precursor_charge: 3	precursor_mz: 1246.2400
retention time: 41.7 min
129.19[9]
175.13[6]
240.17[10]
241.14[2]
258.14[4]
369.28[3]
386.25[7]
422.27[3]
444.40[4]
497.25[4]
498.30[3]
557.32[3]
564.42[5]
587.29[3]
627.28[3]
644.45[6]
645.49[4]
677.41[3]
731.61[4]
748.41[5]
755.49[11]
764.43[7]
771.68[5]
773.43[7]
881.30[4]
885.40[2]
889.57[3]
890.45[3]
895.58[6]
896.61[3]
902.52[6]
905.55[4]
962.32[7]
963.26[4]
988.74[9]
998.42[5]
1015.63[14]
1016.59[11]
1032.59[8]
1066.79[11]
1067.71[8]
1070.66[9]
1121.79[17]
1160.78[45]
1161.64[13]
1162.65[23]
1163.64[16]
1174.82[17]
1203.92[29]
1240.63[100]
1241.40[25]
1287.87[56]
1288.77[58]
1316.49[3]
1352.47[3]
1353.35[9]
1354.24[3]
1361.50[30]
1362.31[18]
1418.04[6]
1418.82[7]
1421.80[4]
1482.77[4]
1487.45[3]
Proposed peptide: KEKEEEELFPESERPEMLSEQ[Deamidated]EHMSISGSSAR (0.50); or KEKEEEELFPESERPEMLSEQEHMSISGSSAR with an M+1 precursor (0.10)
Observed mass: 3735.698 Da
Peak annotations for the first candidate: 175.13 y_1; 240.17 b_2-H2O; 369.28 b_3-NH3; 386.25 b_3; 564.42 y_6; 644.45 b_5; 677.41 y_7; 755.49 b_6-H2O; 764.43 y_8; 773.43 b_6; 885.40 b_7-NH3; 895.58 y_9; 896.61 y_9 isotope; 902.52 b_7; 988.74 y_18++ or y_26+++; 1015.63 b_8; 1016.59 b_8 isotope; 1032.59 y_10; 1066.79 y_19++; 1160.78 y_30+++; 1162.65 b_9; 1163.64 b_9 isotope; 1174.82 y_21++; 1203.92 y_31+++; 1240.63 parent-H2O+++; 1287.87 y_23++; 1353.35 b_22++; 1361.50 y_24++; 1421.80 b_23++; 1482.77 y_26++; 1487.45 b_24++

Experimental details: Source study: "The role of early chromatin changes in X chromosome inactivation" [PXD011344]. The biological material was derived from Mus musculus. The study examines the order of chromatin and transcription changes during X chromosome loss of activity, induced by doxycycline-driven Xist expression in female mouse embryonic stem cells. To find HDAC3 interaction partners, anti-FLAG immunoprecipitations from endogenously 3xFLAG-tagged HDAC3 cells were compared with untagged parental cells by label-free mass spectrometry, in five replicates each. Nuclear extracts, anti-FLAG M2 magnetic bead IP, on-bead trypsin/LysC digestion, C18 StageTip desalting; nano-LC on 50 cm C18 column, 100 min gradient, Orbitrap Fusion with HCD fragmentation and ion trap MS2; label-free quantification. Conditions of this sample: strain: TX1072 female embryonic stem cell line or derived clone; material: embryonic stem cell nuclear extract; extract: anti-FLAG immunoprecipitation, on-bead digest. Cleaved with trypsin. Instrument: Orbitrap Fusion (fragmentation by HCD). Fragment tolerance: 0.5 m/z.